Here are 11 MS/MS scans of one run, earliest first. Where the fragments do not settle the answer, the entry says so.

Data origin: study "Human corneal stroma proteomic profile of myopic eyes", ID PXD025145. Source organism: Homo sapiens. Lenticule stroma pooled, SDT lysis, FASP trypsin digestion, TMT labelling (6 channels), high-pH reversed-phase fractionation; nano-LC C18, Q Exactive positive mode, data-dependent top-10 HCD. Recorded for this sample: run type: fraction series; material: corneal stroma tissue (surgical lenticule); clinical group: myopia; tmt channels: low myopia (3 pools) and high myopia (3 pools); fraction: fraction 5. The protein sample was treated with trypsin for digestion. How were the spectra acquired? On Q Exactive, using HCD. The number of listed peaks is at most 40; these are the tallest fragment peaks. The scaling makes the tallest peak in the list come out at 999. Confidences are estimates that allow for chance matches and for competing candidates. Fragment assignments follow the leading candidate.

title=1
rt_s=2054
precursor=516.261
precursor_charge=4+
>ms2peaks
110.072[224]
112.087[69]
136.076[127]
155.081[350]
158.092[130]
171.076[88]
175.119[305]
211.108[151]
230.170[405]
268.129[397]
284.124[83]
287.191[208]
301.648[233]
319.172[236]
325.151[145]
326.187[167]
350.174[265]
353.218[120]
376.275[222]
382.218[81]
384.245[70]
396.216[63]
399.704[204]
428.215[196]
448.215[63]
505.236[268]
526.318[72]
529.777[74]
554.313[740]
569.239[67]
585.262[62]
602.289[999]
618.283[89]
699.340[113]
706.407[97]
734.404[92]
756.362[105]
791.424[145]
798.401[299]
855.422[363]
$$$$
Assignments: y1+ +R at 175.119, y3+ +SG at 319.172, y4+ +E at 448.215, y5+ +G at 505.236, y6+ +P at 602.289, y6++ at 301.648, y7+ +P at 699.340, y7++ at 350.174, y8+ +G at 756.362, b1+ +(+229.16)-G at 287.191, b2+ +P at 384.245, b4+ +P(+15.99)G at 554.313, b6+ +PM(+15.99) at 798.401, b7+ +G at 855.422, y1-NH3+ at 158.092, y6-NH3+ at 585.262, b6-CH4SO+ at 734.404, b7-CH4SO+ at 791.424, a4+ at 526.318, int(GP) at 155.081, int(P(+15.99)G) at 171.076, int(PP(+15.99)) at 211.108, int(PP(+15.99)G) at 268.129, int(PGE) at 284.124, int(GPP(+15.99)G) at 325.151, int(PP(+15.99)GPM(+15.99)G) at 569.239, imm(R-NH3) at 112.087, tag ion at 230.170
Putative peptide: (+229.16)-GPP(+15.99)GPM(+15.99)GPP(+15.99)GLAGPPGESGR (prob. 60%); or (+229.16)-GPP(+15.99)GP(+15.99)MGPP(+15.99)GLAGPPGESGR (prob. 5%); or anything else (prob. 35%)

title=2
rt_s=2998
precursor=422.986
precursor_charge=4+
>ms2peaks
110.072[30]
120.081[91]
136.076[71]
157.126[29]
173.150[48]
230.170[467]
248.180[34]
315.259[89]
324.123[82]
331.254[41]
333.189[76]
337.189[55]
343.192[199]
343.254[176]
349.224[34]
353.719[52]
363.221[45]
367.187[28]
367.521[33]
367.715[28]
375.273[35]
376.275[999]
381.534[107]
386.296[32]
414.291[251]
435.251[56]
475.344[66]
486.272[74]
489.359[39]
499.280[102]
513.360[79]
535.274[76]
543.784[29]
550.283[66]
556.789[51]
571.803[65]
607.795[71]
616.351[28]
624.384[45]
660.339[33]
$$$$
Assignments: y1+ +K(+229.16) at 376.275, y2+ +V at 475.344, b1+ +(+229.16)-I at 343.254, b2+ +A at 414.291, b3+ +V at 513.360, a1+ at 315.259, a2+ at 386.296, imm(Y) at 136.076, tag ion at 230.170
Putative peptide: (+229.16)-IAVAQYSDDVK(+229.16) and a sodium ion in place of a proton (+21.982 Da), position not fixed by the fragments (prob. 90%)

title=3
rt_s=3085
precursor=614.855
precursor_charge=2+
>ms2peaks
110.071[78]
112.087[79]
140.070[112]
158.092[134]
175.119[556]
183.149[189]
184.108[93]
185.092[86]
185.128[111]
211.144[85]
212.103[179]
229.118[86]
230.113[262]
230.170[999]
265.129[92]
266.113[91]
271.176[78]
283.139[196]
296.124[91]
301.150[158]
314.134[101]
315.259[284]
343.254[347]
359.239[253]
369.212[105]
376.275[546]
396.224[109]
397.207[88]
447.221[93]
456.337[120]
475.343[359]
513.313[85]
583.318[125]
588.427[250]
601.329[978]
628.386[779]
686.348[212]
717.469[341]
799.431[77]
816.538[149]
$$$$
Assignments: y1+ +R at 175.119, y3+ +AL at 359.239, y5+ +P(+15.99)E at 601.329, b1+ +(+229.16)-I at 343.254, b2+ +L at 456.337, b4+ +GD at 628.386, y1-NH3+ at 158.092, y2-NH3+ at 271.176, y5-H2O+ at 583.318, a1+ at 315.259, int(P(+15.99)EA-H2O) at 296.124, int(P(+15.99)EA) at 314.134, imm(R-NH3) at 112.087, tag ion at 230.170
Putative peptide: (+229.16)-ILGDP(+15.99)EALR (prob. 40%); or anything else (prob. 60%)

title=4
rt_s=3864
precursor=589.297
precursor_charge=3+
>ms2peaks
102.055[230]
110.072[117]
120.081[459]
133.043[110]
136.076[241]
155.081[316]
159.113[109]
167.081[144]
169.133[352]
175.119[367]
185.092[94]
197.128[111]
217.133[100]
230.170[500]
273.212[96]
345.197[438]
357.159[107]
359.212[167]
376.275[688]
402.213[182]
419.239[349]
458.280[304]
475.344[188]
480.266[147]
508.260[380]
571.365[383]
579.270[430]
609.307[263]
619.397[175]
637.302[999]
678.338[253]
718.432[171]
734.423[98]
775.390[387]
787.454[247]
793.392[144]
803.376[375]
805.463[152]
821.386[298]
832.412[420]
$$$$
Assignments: no assignments
Putative peptide: unidentified

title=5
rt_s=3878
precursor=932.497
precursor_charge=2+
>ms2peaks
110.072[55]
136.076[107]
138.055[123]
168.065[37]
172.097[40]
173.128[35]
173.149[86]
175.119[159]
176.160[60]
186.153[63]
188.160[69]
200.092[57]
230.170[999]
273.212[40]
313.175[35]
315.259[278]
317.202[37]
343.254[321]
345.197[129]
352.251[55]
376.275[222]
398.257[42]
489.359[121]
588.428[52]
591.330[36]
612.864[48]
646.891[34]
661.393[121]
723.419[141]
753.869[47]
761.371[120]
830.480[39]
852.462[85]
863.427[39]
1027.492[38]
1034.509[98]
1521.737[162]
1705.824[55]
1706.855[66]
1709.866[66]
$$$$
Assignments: y1+ +K(+229.16) at 376.275, y5+ at 830.480, y11+ at 1521.737, y11++ at 761.371, b1+ +(+229.16)-L at 343.254, b7+ at 1034.509, a1+ at 315.259, tag ion at 230.170
Putative peptide: (+229.16)-LPEWAADEPVEK(+229.16) with a sodium ion in place of a proton (+21.982 Da); the site is not settled (prob. 30%); or anything else (prob. 70%)

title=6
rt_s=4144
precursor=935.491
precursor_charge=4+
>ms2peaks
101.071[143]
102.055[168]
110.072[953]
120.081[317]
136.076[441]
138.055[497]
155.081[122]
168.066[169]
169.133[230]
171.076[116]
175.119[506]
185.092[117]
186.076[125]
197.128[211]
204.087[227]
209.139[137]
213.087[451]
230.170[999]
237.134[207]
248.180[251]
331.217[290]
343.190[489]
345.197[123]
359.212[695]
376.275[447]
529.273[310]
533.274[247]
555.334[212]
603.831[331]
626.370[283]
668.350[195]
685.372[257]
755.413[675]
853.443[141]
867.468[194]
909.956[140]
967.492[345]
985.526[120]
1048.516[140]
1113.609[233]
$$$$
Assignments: y1+ +R at 175.119, y4+ +PQE at 529.273, y5+ +R at 685.372, y5++ at 343.190, y9++ at 533.274, y15++ at 867.468, y17++ +HV at 985.526, b1+ +(+229.16)-E at 359.212, b3+ +PV at 555.334, b4+ +A at 626.370, b5+ +E at 755.413, b7+ +PD at 967.492, y5-NH3+ at 668.350, y9-NH3+ at 1048.516, a1+ at 331.217, int(PV-CO) at 169.133, int(PD-CO) at 185.092, int(PV) at 197.128, int(VH-CO) at 209.139, int(PD) at 213.087, int(VH) at 237.134, imm(Q) at 101.071, imm(E) at 102.055, imm(H) at 110.072, tag ion at 230.170
Putative peptide: (+229.16)-EPVAEPDIM(+15.99)ATN(+0.98)GVVHVITNVLQPPAN(+0.98)RPQER (prob. 40%); or (+229.16)-EPVAEPDIM(+15.99)ATNGVVHVITNVLQPPAN(+0.98)RPQER via the M+1 peak (prob. 35%); or anything else (prob. 25%)

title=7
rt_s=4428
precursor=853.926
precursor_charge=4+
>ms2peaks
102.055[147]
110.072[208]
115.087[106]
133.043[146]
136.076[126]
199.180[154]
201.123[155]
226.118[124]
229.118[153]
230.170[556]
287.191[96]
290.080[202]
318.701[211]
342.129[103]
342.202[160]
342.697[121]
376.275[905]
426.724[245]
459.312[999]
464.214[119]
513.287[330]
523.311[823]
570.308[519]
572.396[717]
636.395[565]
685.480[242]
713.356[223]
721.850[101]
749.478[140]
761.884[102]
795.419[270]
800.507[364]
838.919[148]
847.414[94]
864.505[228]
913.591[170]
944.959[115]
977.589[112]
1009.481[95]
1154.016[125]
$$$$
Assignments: no assignments
Putative peptide: unidentified

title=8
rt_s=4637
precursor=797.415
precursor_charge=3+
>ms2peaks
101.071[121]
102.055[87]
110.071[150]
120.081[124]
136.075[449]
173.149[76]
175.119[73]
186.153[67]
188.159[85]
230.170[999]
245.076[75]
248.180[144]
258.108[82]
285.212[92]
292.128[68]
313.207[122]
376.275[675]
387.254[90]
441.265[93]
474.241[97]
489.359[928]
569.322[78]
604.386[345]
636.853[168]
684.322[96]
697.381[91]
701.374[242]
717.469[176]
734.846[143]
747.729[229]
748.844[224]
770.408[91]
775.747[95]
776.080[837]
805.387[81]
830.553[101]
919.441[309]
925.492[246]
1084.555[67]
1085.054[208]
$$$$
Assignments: y1+ +K(+229.16) at 376.275, y2+ +I at 489.359, y3+ +D at 604.386, y4+ +L at 717.469, y5+ +L at 830.553, y8++ +YQE(+21.98) at 636.853, y9++ +E at 701.374, b2-CH4SO+ at 441.265, b3-CH4SO+ at 569.322, b4-CH4SO+ at 697.381, b6-CH4SO+ at 925.492, precursor-CH4SO+++ at 776.080, imm(Q) at 101.071, imm(E) at 102.055, imm(Y) at 136.075, tag ion at 230.170
Putative peptide: (+229.16)-M(+15.99)QQQLDEYQELLDIK(+229.16) + a sodium ion in place of a proton (+21.982 Da) (site open) (prob. 90%)

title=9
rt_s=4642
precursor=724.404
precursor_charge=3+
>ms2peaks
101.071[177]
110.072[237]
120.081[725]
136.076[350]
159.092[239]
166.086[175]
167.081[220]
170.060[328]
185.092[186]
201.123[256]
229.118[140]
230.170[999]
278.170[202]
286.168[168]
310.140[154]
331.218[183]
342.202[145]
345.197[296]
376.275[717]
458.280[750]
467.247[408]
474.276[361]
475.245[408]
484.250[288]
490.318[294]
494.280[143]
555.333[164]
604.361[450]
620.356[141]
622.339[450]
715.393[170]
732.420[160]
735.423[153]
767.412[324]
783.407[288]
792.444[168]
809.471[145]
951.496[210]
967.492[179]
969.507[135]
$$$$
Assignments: no assignments
Putative peptide: no reliable match

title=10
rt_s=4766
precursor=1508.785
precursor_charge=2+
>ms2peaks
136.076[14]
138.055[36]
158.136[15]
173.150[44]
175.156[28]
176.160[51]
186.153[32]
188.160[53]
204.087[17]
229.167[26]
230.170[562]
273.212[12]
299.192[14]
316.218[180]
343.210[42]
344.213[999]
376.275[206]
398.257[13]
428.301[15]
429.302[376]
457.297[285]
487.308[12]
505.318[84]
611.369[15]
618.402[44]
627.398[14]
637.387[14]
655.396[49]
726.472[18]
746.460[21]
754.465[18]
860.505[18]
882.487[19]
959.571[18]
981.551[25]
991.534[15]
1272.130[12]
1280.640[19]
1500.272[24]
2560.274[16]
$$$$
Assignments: y1+ +K(+229.16) at 376.275, y2+ +E at 505.318, y3+ +L at 618.402, y4+ +Q at 746.460, y5+ +N at 860.505, y6+ +V at 959.571, y19+ at 2560.274, y19++ at 1280.640, b1+ +(+229.16)-N at 344.213, b2+ +I at 457.297, b4+ +PT at 655.396, b5+ +V at 754.465, y2-H2O+ at 487.308, y19-NH3++ at 1272.130, b4-H2O+ at 637.387, a1+ at 316.218, a2+ at 429.302, a4+ at 627.398, a5+ at 726.472, precursor-NH3++ at 1500.272, imm(Y) at 136.076, tag ion at 230.170
Putative peptide: (+229.16)-NIPTVNENLENYYLEVNQLEK(+229.16), carrying a sodium ion in place of a proton (+21.982 Da) at an undetermined site (prob. 90%)

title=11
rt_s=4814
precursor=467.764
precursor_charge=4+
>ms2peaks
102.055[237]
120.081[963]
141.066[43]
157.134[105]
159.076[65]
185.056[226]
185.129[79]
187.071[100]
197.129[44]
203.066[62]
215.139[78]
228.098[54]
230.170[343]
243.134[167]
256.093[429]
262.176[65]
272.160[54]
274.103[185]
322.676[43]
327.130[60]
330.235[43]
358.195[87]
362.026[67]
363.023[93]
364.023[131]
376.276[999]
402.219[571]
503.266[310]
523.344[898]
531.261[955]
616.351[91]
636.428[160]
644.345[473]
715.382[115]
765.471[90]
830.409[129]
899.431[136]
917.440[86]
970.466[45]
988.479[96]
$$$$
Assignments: y1+ +K(+229.16) at 376.276, y2+ +F at 523.344, y2++ at 262.176, y3+ +I at 636.428, y4+ +E at 765.471, b2+ +(+229.16)-GD at 402.219, b3+ +E at 531.261, b4+ +L at 644.345, b5+ +A at 715.382, b6+ +D at 830.409, b7+ +S at 917.440, b8+ +A at 988.479, b7-H2O+ at 899.431, b8-H2O+ at 970.466, a3+ at 503.266, a4+ at 616.351, int(SA-H2O) at 141.066, int(LA-CO) at 157.134, int(SA) at 159.076, int(DS-H2O) at 185.056, int(LA) at 185.129, int(AD) at 187.071, int(DS) at 203.066, int(EL-CO) at 215.139, int(EL) at 243.134, int(ADS-H2O) at 256.093, int(SAL) at 272.160, int(ADS) at 274.103, imm(E) at 102.055, imm(F) at 120.081, tag ion at 230.170
Putative peptide: (+229.16)-GDELADSALEIFK(+229.16) via the M+2 peak (prob. 99%)
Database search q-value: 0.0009